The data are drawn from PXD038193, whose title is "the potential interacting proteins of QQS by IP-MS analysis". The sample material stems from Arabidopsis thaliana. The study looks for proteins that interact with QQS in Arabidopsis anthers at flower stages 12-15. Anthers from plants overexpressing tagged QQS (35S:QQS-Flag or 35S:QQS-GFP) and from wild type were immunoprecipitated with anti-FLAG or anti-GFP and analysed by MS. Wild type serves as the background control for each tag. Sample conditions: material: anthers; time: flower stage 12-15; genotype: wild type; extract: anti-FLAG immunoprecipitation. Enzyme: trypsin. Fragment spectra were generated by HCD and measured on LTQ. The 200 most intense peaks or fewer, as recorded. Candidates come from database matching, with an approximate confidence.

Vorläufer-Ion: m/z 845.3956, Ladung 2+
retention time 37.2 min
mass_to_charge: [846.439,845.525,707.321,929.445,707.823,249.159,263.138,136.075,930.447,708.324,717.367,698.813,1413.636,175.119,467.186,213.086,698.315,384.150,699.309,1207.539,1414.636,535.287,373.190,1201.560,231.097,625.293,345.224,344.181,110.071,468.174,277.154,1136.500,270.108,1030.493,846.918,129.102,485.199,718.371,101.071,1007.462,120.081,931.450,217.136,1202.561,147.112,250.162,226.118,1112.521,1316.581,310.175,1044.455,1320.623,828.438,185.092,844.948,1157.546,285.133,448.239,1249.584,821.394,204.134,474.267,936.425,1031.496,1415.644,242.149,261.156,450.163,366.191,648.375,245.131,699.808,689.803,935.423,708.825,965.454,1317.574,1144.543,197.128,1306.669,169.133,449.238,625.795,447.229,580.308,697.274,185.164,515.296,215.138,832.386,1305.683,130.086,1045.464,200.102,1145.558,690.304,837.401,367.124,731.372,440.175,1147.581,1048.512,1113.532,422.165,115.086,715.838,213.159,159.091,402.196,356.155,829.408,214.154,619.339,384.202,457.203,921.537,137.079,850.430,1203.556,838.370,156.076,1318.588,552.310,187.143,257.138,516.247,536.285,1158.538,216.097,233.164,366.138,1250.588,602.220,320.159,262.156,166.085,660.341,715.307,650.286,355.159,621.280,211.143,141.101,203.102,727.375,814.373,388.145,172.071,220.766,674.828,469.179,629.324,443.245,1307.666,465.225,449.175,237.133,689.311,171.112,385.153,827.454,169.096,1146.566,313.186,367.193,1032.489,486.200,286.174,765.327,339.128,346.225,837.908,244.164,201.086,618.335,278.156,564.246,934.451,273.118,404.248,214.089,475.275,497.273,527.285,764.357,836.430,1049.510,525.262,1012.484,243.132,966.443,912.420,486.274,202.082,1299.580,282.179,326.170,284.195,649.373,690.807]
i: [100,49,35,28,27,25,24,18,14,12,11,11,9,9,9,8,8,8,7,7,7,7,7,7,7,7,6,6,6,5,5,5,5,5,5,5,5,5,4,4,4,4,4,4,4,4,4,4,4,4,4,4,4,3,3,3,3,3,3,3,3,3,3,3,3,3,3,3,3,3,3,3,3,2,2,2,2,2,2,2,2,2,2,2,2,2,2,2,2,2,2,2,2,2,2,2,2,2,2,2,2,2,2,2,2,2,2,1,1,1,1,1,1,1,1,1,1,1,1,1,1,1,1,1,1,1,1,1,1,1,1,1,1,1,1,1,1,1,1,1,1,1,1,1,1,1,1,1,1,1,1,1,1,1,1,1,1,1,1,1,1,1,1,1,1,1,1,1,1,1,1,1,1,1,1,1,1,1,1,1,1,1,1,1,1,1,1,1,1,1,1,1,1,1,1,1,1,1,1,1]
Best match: YIPDGNTPDGWEGLR - secure
Mods: none; Chemical formula: C75H108N20O25; Calculated mass: 1688.7794 Da; Matched intensity: 42%; Bond coverage: 12 of 14; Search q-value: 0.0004; Stretches of unproven order: Y1-I2, G13-L14
Peak labels:
136.08  Y immonium
137.08  Y immonium isotope
159.09  W immonium
171.11  int(GL)
172.07  int(GN)
175.12  y1
185.09  int(PD-CO)
211.14  int(IP)
213.09  int(PD)
214.09  int(PD) isotope
216.10  int(NT)
249.16  a2
250.16  a2 isotope
270.11  int(PDG)
273.12  int(GNT)
277.15  b2
278.16  b2 isotope
326.17  int(IPD)
345.22  y3
346.23  y3 isotope
384.15  int(PDGN)
385.15  int(PDGN) isotope
388.15  int(DGNT)
465.23  y8++
474.27  y4
475.28  y4 isotope
485.20  int(PDGNT)
486.20  int(PDGNT) isotope
650.29  y12-NH3++
660.34  y5
698.32  y13-H2O++
698.81  y13-NH3++
699.31  y13-NH3++ isotope
699.81  y13-NH3++ 2nd isotope
707.32  y13++
707.82  y13++ isotope
708.32  y13++ 2nd isotope
708.83  y13++ 3rd isotope
717.37  y6
718.37  y6 isotope
814.37  y7-H2O
832.39  y7
912.42  y8-NH3
929.45  y8
930.45  y8 isotope
931.45  y8 2nd isotope
1012.48  y9-H2O
1030.49  y9
1031.50  y9 isotope
1144.54  y10
1201.56  y11
1202.56  y11 isotope
1203.56  y11 2nd isotope
1316.58  y12
1317.57  y12 isotope
1318.59  y12 2nd isotope
1413.64  y13
1414.64  y13 isotope
1415.64  y13 2nd isotope